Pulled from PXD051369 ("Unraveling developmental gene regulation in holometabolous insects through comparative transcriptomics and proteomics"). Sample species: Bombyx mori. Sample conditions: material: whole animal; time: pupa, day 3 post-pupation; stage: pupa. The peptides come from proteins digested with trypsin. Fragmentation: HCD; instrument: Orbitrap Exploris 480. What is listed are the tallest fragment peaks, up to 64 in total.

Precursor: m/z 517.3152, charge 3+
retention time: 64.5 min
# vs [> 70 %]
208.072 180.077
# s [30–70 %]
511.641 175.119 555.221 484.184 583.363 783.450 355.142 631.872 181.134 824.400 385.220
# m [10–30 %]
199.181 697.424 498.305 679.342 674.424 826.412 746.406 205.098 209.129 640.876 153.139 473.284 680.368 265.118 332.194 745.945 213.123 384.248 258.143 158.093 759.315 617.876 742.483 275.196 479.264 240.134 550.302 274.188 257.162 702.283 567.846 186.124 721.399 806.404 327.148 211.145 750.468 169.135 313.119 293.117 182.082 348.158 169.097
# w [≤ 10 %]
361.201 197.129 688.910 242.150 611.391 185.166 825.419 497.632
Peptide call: RLDIIRPNVGQIR
Conf.: 0.99
Modified residues: none; Molecular formula: C67H120N24O18; Error: +1.6 ppm; Intensity explained: 31%; Bonds covered: 10 of 12; Residues whose order the peaks leave open: P7-V9
Marked peaks: y1 (175.119); y4 (473.284); y7 (783.450); y10²⁺ (583.363); y11²⁺ (640.876); y12²⁺ (697.424); b3 (385.220); b4 (498.305); b5 (611.391); b6²⁺ (384.248); b10²⁺ (567.846); b11²⁺ (631.872); y1-NH3 (158.093); y12-NH3²⁺ (688.910); b6-NH3 (750.468); parent-NH3³⁺ (511.641)